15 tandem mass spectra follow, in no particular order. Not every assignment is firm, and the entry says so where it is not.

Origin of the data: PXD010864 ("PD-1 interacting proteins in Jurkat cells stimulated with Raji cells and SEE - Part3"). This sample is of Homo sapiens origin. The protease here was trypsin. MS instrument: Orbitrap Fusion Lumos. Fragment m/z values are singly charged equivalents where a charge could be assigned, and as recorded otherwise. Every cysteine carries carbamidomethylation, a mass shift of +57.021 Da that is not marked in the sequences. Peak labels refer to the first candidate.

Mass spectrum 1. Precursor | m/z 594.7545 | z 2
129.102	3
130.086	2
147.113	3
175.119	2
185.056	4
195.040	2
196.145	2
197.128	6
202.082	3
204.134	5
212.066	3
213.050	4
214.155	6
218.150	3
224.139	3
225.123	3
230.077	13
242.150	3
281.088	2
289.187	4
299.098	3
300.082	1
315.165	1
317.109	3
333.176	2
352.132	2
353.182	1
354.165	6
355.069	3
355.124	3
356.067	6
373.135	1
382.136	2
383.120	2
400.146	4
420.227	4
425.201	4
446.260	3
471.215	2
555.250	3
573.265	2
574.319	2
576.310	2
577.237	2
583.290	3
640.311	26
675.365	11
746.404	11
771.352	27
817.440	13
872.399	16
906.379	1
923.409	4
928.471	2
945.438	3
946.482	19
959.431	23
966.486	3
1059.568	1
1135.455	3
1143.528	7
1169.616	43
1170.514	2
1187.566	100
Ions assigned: y1 +K = 147.113, y2 +A = 218.150, y3 +A = 289.187, y4 +M = 420.227, y5 +Y = 583.290, y6 +G = 640.311, y7 +M = 771.352, y8 +T = 872.399, y9 +S = 959.431, b2 +DN = 230.077, b3 +S = 317.109, y1-H2O = 129.102, y1-NH3 = 130.086, y9-H2O^2+ = 471.215, b2-H2O = 212.066, b2-NH3 = 213.050, b3-H2O = 299.098, b3-NH3 = 300.082, b4-H2O = 400.146, a2 = 202.082, internal MGY = 352.132
Suggested sequence: DNSTMGYMAAK - high, 99%

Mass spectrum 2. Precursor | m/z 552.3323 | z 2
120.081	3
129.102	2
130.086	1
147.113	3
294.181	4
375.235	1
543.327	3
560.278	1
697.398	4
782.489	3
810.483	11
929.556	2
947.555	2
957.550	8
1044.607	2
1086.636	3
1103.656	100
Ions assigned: y1 +K = 147.113, y2 +F = 294.181, y9 = 947.555, b7 = 697.398, b8 +L = 810.483, b9 +F = 957.550, y1-H2O = 129.102, y1-NH3 = 130.086, a8 = 782.489, a9 = 929.556, parent-H2O^2+ = 543.327, parent = 1103.656, F immonium = 120.081
Suggested sequence: RPLTAGTLFK - fairly high, 90%

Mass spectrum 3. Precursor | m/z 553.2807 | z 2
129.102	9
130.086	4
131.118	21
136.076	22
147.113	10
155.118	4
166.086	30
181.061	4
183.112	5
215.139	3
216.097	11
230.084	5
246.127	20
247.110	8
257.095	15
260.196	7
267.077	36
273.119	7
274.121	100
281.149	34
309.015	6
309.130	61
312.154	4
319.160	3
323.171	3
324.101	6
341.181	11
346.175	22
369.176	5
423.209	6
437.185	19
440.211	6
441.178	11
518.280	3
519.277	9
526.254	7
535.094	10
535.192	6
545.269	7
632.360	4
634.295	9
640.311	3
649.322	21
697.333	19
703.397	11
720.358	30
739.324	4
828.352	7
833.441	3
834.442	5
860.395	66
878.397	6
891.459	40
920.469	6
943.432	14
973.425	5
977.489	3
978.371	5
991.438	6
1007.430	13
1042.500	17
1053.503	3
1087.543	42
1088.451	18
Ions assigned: y1 +K = 147.113, y2 +L = 260.196, y4 +EE = 518.280, y5 +M = 649.322, y6 +A = 720.358, y7 +L = 833.441, y8 +S = 920.469, y9 +G = 977.489, b3 +QGS = 273.119, y1-H2O = 129.102, y1-NH3 = 130.086, b4-NH3 = 369.176, b5-NH3 = 440.211, b8-H2O = 828.352
Suggested sequence: QGSLAMEELK - fairly high, 90%

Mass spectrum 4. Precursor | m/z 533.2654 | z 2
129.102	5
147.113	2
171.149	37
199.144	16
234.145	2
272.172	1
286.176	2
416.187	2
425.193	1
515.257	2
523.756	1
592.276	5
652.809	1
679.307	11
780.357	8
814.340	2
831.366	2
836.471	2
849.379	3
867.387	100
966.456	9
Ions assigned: y1 +K = 147.113, y5 = 592.276, y6 +S = 679.307, y7 +T = 780.357, y8 +S = 867.387, y9 +V = 966.456, b2 +VV = 199.144, b3 +S = 286.176, y1-H2O = 129.102, y8-H2O = 849.379, y8-H2O^2+ = 425.193, a2 = 171.149
Suggested sequence: VVSTSGEQMK - high, 99%

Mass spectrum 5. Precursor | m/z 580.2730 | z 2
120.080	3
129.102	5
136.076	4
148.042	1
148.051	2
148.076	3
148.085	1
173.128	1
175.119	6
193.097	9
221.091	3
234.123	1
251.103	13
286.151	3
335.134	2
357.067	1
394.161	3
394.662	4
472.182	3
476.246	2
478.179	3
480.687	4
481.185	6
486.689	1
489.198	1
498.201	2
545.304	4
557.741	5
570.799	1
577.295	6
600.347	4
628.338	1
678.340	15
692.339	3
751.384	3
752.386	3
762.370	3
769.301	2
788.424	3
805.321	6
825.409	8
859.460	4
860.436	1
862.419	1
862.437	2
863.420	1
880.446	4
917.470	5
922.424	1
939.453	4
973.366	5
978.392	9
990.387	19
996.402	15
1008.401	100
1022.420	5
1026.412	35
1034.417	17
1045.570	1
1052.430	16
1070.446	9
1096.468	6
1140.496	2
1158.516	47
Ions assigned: y1 +R = 175.119, y4 +TAE = 476.246, y5 +T = 577.295, y6 +T = 678.340, y7 +F = 825.409, y8 +N = 939.453, b2 +GY = 221.091, b3 +N = 335.134, y2-H2O = 286.151, y8-NH3 = 922.424, a2 = 193.097, F immonium = 120.080, Y immonium = 136.076
Suggested sequence: GYNFTTTAER - fairly high, 90%

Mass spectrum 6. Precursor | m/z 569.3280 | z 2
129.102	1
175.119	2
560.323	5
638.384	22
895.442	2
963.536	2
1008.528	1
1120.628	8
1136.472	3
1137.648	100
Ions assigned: y1 +R = 175.119, y5 = 638.384, b9 = 963.536, parent-H2O^2+ = 560.323, parent = 1137.648
Suggested sequence: ATLVDHGIRR - low, 60% / anything else - low, 40%

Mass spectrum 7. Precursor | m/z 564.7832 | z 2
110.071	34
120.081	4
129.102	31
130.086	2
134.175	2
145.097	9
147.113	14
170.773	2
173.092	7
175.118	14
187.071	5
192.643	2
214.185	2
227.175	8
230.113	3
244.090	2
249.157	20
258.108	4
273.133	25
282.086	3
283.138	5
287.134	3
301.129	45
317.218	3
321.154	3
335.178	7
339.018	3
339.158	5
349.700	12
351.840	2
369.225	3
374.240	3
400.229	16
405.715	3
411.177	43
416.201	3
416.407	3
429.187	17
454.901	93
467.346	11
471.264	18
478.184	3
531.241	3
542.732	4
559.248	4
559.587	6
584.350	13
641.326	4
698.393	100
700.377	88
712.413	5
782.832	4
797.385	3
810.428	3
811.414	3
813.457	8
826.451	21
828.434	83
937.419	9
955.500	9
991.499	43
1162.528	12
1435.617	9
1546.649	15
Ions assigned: y1 +R = 175.118, y3 +PP = 369.225, y6 +PYA = 700.377, y7 +Q = 828.434, y8 +Y = 991.499, b2 +HY = 301.129, b3 +Q = 429.187, y7-NH3 = 811.414, b3-H2O = 411.177, b8-NH3 = 937.419, a2 = 273.133, H immonium = 110.071
Suggested sequence: HYQPYAPPR - high, 98%

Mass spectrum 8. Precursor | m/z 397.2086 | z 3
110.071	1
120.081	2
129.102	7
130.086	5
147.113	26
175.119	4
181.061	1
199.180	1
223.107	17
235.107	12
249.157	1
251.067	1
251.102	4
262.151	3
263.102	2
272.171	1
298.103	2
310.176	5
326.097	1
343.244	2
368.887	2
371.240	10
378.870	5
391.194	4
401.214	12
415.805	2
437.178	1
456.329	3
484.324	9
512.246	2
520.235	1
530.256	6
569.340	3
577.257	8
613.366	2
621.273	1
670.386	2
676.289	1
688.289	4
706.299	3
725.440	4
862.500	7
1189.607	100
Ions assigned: y1 +R = 175.119, y2 +P = 272.171, y5 +PSL = 569.340, y6 +R = 725.440, y7 +H = 862.500, b5 = 621.273, b2-H2O = 181.061, parent = 1189.607, H immonium = 110.071
Suggested sequence: [-17.0265]-QSEHRPSLPR - fairly high, 90%

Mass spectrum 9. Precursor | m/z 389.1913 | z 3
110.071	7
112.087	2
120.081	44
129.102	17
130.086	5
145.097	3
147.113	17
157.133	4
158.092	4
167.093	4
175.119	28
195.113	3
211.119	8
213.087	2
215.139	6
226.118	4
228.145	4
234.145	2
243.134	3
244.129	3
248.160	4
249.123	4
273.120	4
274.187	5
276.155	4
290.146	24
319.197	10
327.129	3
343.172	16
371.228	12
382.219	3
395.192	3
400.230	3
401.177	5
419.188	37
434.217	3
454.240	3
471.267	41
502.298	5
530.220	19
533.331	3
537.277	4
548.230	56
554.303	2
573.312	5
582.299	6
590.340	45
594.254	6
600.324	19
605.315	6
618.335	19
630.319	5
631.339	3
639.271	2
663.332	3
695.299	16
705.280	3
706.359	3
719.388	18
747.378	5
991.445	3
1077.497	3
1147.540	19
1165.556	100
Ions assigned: y1 +R = 175.119, y2 +D = 290.146, y3 +E = 419.188, y4 +E = 548.230, y5 +F = 695.299, b2 +AR = 228.145, b3 +D = 343.172, b4 +K = 471.267, b5 +F = 618.335, b6 +E = 747.378, b8 +ED = 991.445, y1-NH3 = 158.092, y2-NH3 = 273.120, y3-H2O = 401.177, y4-H2O = 530.220, y8-NH3 = 1077.497, b2-NH3 = 211.119, b4-NH3 = 454.240, b5-H2O = 600.324, a5 = 590.340, parent = 1165.556, internal DK = 244.129, internal RDK = 400.230, R-NH3 immonium = 112.087, F immonium = 120.081
Suggested sequence: ARDKFEEDR - high, 99%

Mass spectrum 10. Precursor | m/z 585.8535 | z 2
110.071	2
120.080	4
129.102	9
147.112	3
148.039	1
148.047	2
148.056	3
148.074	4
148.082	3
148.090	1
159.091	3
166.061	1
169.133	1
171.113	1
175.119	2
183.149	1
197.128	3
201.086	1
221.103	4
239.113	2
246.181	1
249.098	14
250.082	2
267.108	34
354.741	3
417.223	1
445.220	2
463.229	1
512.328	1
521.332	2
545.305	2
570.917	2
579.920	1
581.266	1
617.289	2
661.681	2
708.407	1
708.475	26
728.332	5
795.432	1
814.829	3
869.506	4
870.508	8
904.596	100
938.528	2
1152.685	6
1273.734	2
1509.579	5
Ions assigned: y1 +R = 175.119, y6 = 708.475, y6^2+ = 354.741, y8 +PV = 904.596, y9^2+ +H = 521.332, b2 +EH = 267.108, b4 +PV = 463.229, b2-H2O = 249.098, b4-H2O = 445.220, a2 = 239.113, internal PV-CO = 169.133, internal PV = 197.128, H immonium = 110.071
Suggested sequence: EHPVPLLPIR - fairly high, 90%

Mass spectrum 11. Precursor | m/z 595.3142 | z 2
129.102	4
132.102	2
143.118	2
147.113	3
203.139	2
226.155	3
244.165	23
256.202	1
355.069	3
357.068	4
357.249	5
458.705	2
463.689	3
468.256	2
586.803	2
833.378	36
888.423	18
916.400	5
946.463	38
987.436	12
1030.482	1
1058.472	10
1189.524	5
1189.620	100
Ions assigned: y1 +K = 147.113, y2 +P = 244.165, y3 +I = 357.249, b4 = 468.256, b7 +SYD = 833.378, b8 +I = 946.463, y1-H2O = 129.102, y2-H2O = 226.155, parent-NH3^2+ = 586.803, parent = 1189.620
Suggested sequence: RPVDSYDIPK - fairly high, 90%

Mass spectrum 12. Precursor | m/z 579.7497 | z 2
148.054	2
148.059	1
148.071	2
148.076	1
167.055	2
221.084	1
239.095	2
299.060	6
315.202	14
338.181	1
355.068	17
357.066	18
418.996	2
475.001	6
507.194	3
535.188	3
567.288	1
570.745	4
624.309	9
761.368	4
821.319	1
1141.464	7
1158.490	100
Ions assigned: y2 +YR = 338.181, y4 +TQ = 567.288, y5 +G = 624.309, y6 +H = 761.368, b5 = 535.188, b8 +GTQ = 821.319, a5 = 507.194, parent-H2O^2+ = 570.745, parent = 1158.490
Suggested sequence: [-17.0265]-QGNDHGTQYR - fairly high, 90%

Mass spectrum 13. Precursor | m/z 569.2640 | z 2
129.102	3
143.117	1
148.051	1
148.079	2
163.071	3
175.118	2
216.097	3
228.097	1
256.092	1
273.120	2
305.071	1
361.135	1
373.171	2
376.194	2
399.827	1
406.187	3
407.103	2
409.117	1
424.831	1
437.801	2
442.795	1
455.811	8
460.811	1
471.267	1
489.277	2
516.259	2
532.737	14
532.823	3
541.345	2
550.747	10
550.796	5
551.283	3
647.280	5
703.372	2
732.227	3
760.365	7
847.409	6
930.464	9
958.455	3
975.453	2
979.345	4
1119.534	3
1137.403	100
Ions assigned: y2 +GS = 163.071, b5 = 647.280, b6 +L = 760.365, b8 +SQ = 975.453, y3-H2O = 273.120, y4-NH3 = 361.135
Suggested sequence: KCETQLSQGS - fairly high, 90%

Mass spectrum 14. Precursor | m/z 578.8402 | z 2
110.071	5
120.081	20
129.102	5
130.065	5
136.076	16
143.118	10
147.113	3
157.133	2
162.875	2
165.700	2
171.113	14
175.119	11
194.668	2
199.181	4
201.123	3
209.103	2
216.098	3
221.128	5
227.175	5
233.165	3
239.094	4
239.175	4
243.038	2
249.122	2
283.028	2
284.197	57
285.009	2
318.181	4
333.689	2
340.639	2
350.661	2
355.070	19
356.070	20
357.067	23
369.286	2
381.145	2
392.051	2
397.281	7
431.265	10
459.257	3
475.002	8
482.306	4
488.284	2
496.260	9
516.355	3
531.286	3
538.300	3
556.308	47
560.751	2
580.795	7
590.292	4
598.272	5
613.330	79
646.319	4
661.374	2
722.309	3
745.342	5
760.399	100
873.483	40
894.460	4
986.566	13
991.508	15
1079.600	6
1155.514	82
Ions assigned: y1 +K = 147.113, y5 = 459.257, y6 +P = 556.308, y7 +G = 613.330, y8 +F = 760.399, y9 +L = 873.483, y10 +L = 986.566, b2 +GI = 171.113, b3 +L = 284.197, b4 +L = 397.281, y1-H2O = 129.102, y6-H2O = 538.300, a2 = 143.118, a4 = 369.286, internal IL-CO = 199.181, internal GTG = 216.098, internal IL = 227.175, internal LFG = 318.181, internal LLFG = 431.265, F immonium = 120.081
Suggested sequence: GILLFGPPGTGK - high, 99%

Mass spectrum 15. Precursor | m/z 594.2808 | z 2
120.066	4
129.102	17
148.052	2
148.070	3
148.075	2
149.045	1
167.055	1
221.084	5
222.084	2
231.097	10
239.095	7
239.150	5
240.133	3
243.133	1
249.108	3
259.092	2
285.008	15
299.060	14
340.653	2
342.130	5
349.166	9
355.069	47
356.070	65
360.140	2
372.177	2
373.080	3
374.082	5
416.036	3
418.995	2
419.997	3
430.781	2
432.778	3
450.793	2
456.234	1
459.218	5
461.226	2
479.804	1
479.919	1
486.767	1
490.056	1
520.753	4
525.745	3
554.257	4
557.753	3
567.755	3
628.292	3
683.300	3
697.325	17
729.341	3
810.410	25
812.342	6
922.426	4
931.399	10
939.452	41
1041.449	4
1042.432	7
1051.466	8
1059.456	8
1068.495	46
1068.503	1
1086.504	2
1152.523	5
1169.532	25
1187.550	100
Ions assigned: y1 +T = 120.066, y2 +E = 249.108, y5 +HLE = 628.292, y6 +T = 729.341, y8 +SD = 931.399, y9 +Q = 1059.456, b4 = 459.218, b6 +TH = 697.325, b6^2+ = 349.166, b7 +L = 810.410, b8 +E = 939.452, b9 +E = 1068.495, y2-H2O = 231.097, y3-H2O = 360.140, y9-H2O = 1041.449, y9-NH3 = 1042.432, b2-H2O = 239.150, b2-NH3 = 240.133, b6-NH3^2+ = 340.653, b8-NH3 = 922.426, b8-H2O^2+ = 461.226, b9-NH3 = 1051.466, b9-H2O^2+ = 525.745, parent = 1187.550, internal LEE = 372.177
Suggested sequence: KQSDTHLEET - high, 99%